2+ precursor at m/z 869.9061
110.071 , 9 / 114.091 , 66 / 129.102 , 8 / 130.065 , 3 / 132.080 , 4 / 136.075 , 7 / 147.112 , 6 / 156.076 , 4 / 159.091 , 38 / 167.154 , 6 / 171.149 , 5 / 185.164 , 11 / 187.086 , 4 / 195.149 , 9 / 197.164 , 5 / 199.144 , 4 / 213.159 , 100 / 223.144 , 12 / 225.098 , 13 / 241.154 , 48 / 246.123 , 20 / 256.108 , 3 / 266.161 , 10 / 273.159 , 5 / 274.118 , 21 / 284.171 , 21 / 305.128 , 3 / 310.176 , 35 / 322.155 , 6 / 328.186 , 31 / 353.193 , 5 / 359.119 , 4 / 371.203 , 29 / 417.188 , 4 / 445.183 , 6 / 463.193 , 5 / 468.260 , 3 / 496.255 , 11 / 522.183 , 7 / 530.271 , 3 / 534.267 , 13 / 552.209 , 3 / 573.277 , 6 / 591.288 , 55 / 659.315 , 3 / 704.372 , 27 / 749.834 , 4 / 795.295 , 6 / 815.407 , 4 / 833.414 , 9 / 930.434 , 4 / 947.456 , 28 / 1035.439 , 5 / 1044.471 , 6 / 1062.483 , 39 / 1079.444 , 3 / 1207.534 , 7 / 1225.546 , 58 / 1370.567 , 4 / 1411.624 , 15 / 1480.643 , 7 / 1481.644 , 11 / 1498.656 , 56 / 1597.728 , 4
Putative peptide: [Acetyl]-VVSWYDNEIGYSHK
ID confidence: moderate
Precursor neutral mass: 1737.798 Da
Labelled peaks: immonium H at 110.071, a1 at 114.091, y1-H2O at 129.102, immonium Y at 136.075, y1 at 147.112, immonium W at 159.091, a2 at 213.159, b2-H2O at 223.144, int. SH at 225.098, b2 at 241.154, int. SW-CO at 246.123, int. SW-H2O at 256.108, y2-H2O at 266.161, int. SW at 274.118, y2 at 284.171, b3-H2O at 310.176, b3 at 328.186, y3-H2O at 353.193, int. DNE at 359.119, y3 at 371.203, int. GYSH at 445.183, b4-H2O at 496.255, int. YDNE at 522.183, y4 at 534.267, int. SWYD at 552.209, y5-H2O at 573.277, y5 at 591.288, b5-H2O at 659.315, y6 at 704.372, y12++ at 749.834, y7-H2O at 815.407, y7 at 833.414, y8-NH3 at 930.434, y8 at 947.456, b8 at 1035.439, y9-H2O at 1044.471, y9 at 1062.483, y10-H2O at 1207.534, y10 at 1225.546, y11 at 1411.624, y12-H2O at 1480.643, y12-NH3 at 1481.644, y12 at 1498.656, y13 at 1597.728

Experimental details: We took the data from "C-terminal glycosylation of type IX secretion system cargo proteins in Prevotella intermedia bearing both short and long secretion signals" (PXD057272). Sample from Prevotella intermedia ATCC 25611 = DSM 20706. Experimental condition: strain: ATCC 25611; medium: brain-heart infusion and tryptic soy broth with hemin, vitamin K and cysteine; time: 24 h growth. The digestion used trypsin. MS/MS acquired on Orbitrap Fusion Lumos.